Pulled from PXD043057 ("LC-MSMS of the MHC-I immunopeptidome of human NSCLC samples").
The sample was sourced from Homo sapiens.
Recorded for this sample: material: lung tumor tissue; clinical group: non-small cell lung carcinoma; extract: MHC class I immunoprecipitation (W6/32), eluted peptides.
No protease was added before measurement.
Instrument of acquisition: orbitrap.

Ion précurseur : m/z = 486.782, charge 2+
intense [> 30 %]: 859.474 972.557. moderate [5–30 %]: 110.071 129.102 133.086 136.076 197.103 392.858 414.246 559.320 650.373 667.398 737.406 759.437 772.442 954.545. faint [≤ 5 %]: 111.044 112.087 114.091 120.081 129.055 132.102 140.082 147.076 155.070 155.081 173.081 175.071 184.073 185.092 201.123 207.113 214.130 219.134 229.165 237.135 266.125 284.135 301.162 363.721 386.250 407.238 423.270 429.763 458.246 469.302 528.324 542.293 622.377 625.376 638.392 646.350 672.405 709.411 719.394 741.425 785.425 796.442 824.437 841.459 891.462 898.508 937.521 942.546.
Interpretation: GRSLPRSSL - high
Molecular formula: C40H73N15O13
Intensity explained: 51%
Cleavages seen: 6 of 8
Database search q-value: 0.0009
Protein match: General transcription factor II-I repeat domain-containing protein 1 (GTF2IRD1, Q9UHL9)
Protein positions: 111-119
Protein's organism: Homo sapiens
Observed mass: 971.549 Da
Fragment ions:
mz,ion
132.10,y1
219.13,y2
559.32,y5
672.41,y6
759.44,y7
214.13,b2
301.16,b3
414.25,b4
667.40,b6
841.46,b8
114.09,y1-H2O
201.12,y2-H2O
542.29,y5-NH3
741.43,y7-H2O
898.51,y8-NH3
197.10,b2-NH3
284.14,b3-NH3
650.37,b6-NH3
737.41,b7-NH3
824.44,b8-NH3
386.25,a4
972.56,precursor
112.09,imm R-NH3